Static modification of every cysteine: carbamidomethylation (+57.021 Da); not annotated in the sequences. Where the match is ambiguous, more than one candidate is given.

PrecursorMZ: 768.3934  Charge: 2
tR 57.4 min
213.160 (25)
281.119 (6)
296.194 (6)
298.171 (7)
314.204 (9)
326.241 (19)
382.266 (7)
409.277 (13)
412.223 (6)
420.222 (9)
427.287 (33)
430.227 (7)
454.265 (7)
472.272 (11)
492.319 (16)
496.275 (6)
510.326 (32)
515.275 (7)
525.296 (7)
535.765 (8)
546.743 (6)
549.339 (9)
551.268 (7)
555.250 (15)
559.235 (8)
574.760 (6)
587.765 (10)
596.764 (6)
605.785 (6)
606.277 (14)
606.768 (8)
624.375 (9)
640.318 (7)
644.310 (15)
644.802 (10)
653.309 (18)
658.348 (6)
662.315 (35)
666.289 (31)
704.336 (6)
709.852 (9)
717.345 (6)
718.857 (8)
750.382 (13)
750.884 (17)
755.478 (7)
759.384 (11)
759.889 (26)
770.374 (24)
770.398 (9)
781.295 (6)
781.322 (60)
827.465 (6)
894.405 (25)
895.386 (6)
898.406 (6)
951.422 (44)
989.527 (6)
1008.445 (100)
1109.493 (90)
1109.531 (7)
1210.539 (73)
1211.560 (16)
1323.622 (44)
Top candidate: VILTTGGIDDMCLK 0.99
Modifications: only the fixed ones | Elemental formula: C65H114N16O22S2 | Monoisotopic mass: 1534.7735 Da | Matched intensity: 69% | Backbone bonds with an ion: 11 of 13 | Source protein: T-complex protein 1 subunit alpha (TCP1, P17987) | Species: Homo sapiens | Measured neutral mass: 1534.772 Da | Residues the ladder does not order: C12-K14
Labelled peaks: y3 = 420.222, y4 = 551.268, y5 = 666.289, y6 = 781.322, y7 = 894.405, y8 = 951.422, y9 = 1008.445, y10 = 1109.493, y10^2+ = 555.250, y11 = 1210.539, y12 = 1323.622, y12^2+ = 662.315, y13^2+ = 718.857, b2 = 213.160, b3 = 326.241, b4 = 427.287, y10-17^2+ = 546.743, y11-18^2+ = 596.764, y12-18^2+ = 653.309, y13-18^2+ = 709.852, b4-18 = 409.277, b5-18 = 510.326, b7-18 = 624.375, parent-18^2+ = 759.384, parent-17^2+ = 759.889

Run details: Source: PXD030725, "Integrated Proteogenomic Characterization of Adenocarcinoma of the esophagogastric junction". Organism(s): Homo sapiens. Digestion protease: trypsin. Run on autoflex.